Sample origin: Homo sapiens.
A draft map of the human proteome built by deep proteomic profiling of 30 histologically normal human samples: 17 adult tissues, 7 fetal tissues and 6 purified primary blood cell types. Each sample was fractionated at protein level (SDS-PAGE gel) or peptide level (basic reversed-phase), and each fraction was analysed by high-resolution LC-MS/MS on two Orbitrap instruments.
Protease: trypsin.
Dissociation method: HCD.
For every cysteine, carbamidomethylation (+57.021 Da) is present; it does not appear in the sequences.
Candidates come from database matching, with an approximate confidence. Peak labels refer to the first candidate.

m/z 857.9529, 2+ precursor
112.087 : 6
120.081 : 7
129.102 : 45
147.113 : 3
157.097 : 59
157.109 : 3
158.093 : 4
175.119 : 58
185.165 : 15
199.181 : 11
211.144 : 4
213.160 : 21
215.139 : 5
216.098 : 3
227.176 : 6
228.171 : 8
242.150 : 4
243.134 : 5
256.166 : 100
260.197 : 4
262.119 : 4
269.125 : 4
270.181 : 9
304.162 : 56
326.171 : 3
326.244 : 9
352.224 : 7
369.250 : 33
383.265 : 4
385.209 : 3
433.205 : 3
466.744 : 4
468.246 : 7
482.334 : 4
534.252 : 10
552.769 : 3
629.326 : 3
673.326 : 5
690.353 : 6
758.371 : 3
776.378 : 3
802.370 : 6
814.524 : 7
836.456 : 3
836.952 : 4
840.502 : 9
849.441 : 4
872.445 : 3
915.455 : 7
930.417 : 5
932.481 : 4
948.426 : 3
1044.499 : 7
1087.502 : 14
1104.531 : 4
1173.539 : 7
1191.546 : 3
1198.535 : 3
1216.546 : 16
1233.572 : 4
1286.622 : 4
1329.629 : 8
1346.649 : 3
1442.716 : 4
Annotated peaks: 112.087 -> imm. R-NH3, 129.102 -> a1, 157.097 -> b1, 157.109 -> y1-H2O, 158.093 -> y1-NH3, 175.119 -> y1, 185.165 -> internal VI-CO, 199.181 -> internal II-CO, 213.160 -> internal VI, 215.139 -> internal IE-CO, 227.176 -> internal II, 228.171 -> a2, 243.134 -> internal IE, 256.166 -> b2, 304.162 -> y2, 326.244 -> internal VII, 369.250 -> b3, 433.205 -> y3, 466.744 -> y7^2+, 482.334 -> b4, 534.252 -> y4, 552.769 -> y9^2+, 673.326 -> y5-NH3, 690.353 -> y5, 802.370 -> y6-NH3, 849.441 -> prec-NH3^2+, 915.455 -> y7-NH3, 932.481 -> y7, 1087.502 -> y9-NH3, 1104.531 -> y9, 1216.546 -> y10-NH3, 1233.572 -> y10, 1329.629 -> y11-NH3, 1346.649 -> y11, 1442.716 -> y12-NH3
Interpretation: [Carbamyl]-LVIIEGDLERTEER (99%)
Molecular formula: C72H123N21O27
Monoisotopic mass: 1713.8897 Da
Precursor mass error: +0.9 ppm
Species: Homo sapiens
Measured neutral mass: 1713.891 Da
Stretches of unproven order: G6-D7, L8-E9